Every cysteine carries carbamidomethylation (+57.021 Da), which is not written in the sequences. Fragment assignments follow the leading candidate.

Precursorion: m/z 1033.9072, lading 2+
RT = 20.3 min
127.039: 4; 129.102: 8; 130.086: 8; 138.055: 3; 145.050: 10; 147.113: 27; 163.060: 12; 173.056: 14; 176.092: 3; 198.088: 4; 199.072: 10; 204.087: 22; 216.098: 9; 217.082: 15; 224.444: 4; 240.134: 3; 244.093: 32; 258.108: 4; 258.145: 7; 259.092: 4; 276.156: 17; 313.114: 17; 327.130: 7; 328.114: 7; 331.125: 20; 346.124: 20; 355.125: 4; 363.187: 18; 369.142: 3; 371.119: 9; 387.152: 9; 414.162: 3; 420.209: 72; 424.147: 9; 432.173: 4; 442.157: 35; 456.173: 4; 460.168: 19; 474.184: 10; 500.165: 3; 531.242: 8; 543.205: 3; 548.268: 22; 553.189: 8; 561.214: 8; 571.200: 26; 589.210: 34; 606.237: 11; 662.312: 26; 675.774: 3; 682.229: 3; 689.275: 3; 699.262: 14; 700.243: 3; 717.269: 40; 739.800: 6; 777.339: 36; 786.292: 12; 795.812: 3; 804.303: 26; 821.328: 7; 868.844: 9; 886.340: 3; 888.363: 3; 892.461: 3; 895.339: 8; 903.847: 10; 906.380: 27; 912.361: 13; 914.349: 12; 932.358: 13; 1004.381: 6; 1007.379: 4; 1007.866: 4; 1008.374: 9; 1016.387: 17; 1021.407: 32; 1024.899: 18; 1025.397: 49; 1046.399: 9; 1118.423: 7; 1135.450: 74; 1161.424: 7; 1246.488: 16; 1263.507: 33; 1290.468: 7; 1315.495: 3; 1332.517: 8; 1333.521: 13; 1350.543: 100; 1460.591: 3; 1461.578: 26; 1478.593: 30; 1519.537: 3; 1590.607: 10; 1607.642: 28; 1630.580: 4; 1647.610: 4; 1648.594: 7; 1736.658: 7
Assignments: 147.11 (y_1), 276.16 (y_2), 363.19 (y_3), 420.21 (y_4), 548.27 (y_5), 662.31 (y_6), 777.34 (y_7), 906.38 (y_8), 1021.41 (y_9), 1135.45 (y_10), 1263.51 (y_11), 1350.54 (y_12), 675.77 (y_12 2+), 1478.59 (y_13), 739.80 (y_13 2+), 1607.64 (y_14), 868.84 (y_15 2+), 912.36 (y_16 2+), 173.06 (b_2), 244.09 (b_3), 331.13 (b_4), 460.17 (b_5), 589.21 (b_6), 717.27 (b_7), 804.30 (b_8), 932.36 (b_9), 1046.40 (b_10), 1161.42 (b_11), 1290.47 (b_12), 1519.54 (b_14), 1647.61 (b_15), 129.10 (y_1-H2O), 130.09 (y_1-NH3), 258.15 (y_2-H2O), 531.24 (y_5-NH3), 888.36 (y_8-H2O), 1004.38 (y_9-NH3), 1118.42 (y_10-NH3), 1246.49 (y_11-NH3), 1333.52 (y_12-NH3), 1460.59 (y_13-H2O), 1461.58 (y_13-NH3), 1590.61 (y_14-NH3), 795.81 (y_14-NH3 2+), 903.85 (y_16-NH3 2+), 313.11 (b_4-H2O), 442.16 (b_5-H2O), 571.20 (b_6-H2O), 699.26 (b_7-H2O), 700.24 (b_7-NH3), 786.29 (b_8-H2O), 914.35 (b_9-H2O), 1630.58 (b_15-NH3), 216.10 (a_3), 432.17 (a_5), 561.21 (a_6), 689.28 (a_7), 1024.90 (p-H2O 2+), 1025.40 (p-NH3 2+), 199.07 (int. SE-H2O), 217.08 (int. SE), 258.11 (int. EQ), 259.09 (int. EE), 328.11 (int. SEE-H2O), 346.12 (int. SEE), 369.14 (int. EEQ-H2O), 387.15 (int. EEQ), 474.18 (int. SEEQ)
Proposed peptides: {"DGASEEQSQNDEDNQGSEK": "high, 99%"}
Elemental formula: C77H119N25O42
Theoretical neutral mass: 2065.7944 Da
Precursor mass error: +2.6 ppm
Share of listed intensity explained: 86%
Bonds covered: 17 of 18
Source protein: Small ribosomal subunit protein mS27 (MRPS27, Q92552)
Residues: 294-312
Protein's organism: Homo sapiens

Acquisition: Species: Homo sapiens. Recorded for this sample: material: cells; strain: 143B.TK- and its rho0 derivative (mixed); method: SILAC labelling, Q Exactive; silac mix: rho0 cells versus parental 143B.TK- cells. Fragmentation mode: HCD.